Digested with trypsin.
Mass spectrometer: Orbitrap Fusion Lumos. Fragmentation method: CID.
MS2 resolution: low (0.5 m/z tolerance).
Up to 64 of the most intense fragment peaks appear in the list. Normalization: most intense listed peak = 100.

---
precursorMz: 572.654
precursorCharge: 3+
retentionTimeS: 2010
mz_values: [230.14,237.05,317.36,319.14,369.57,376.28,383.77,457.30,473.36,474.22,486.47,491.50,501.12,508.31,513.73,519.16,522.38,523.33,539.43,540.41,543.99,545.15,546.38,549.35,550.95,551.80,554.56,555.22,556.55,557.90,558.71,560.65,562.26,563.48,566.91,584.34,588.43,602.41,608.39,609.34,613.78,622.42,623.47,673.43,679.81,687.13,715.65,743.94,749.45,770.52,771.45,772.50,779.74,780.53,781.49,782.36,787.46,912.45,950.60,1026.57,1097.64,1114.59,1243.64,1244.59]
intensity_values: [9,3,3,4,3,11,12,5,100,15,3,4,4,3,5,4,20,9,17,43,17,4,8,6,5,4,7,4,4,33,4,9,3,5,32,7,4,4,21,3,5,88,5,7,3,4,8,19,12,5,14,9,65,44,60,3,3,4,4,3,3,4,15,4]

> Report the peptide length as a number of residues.
The peptide is 11 residues long.

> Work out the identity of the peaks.
y1 (376.28); y2 (473.36); y3 (602.41); y4 (673.43); y5 (787.46); y6 (950.60); y10++ (715.65); b5++ (383.77); b8 (1114.59); b8++ (557.90); b9 (1243.64); b9++ (622.42); y3-H2O (584.34); b5-NH3 (749.45); b6-NH3 (912.45); b7-NH3 (1026.57); b3-H2O or b7++ (522.38); y7++ or b3 (540.41); precursor-H2O+++ (566.91); y2 isotope (474.22); b9 isotope (1244.59)

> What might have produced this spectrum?
[TMT6plex]-GPRPEYNAEPK[TMT6plex]
Est. probability: 0.99
Alternatives: nothing close

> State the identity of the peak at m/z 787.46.
The identity of the m/z 787.46 peak is y5: the last 5 residues (NAEPK), charge 1+.

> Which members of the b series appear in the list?
b5, b8 and b9.

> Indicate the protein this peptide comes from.
Protein Shroom2 (SHROOM2, Q13796), residues 279 to 289.